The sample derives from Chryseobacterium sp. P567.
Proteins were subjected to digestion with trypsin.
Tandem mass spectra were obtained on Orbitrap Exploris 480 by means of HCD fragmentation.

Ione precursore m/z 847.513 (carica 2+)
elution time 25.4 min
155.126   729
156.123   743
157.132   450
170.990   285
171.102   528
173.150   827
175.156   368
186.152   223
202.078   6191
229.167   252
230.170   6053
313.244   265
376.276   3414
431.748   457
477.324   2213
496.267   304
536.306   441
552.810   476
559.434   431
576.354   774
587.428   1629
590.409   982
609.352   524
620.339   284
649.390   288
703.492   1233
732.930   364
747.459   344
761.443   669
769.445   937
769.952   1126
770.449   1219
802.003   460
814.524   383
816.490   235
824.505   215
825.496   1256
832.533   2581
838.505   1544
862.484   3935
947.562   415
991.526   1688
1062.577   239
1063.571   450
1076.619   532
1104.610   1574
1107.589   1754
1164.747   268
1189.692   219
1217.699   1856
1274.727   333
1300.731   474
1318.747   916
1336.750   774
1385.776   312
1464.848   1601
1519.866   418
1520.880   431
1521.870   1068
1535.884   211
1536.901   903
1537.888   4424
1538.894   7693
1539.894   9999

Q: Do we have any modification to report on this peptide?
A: Yes, it has a TMT 6/10/11-plex tag on the N-terminus, a TMT 6/10/11-plex tag on K1, carbamidomethylation on C2 and a TMT 6/10/11-plex tag on K8.

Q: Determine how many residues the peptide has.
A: The peptide is 8 residues long.

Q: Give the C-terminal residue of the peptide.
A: Lysine, i.e. K.

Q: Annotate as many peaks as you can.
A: y1 +K(+229.16) 376.276, y2 +T 477.324, y3 +L 590.409, y4 +L 703.492, y5 +E 832.533, y6 +D 947.562, y7 +C(+57.02) 1107.589, b1 +(+229.16)-K(+229.16) 587.428, b2 +C(+57.02) 747.459, b3 +D 862.484, b4 +E 991.526, b4²⁺ 496.267, b5 +L 1104.610, b5²⁺ 552.810, b6 +L 1217.699, b6²⁺ 609.352, b7 +T 1318.747, y5-H2O 814.524, b7-H2O 1300.731, a1 559.434, a5 1076.619, prec-H2O²⁺ 838.505, intact tag 230.170

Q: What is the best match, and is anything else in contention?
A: (+229.16)-K(+229.16)C(+57.02)DELLTK(+229.16)
Probability: 0.99

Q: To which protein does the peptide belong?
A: Ferritin-like domain-containing protein (EU348_22210, A0A411DTP0, Chryseobacterium indologenes), residues 172 to 179; it is shared, with other genes numbering 3.

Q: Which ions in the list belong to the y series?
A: y1, y2, y3, y4, y5, y6 and y7.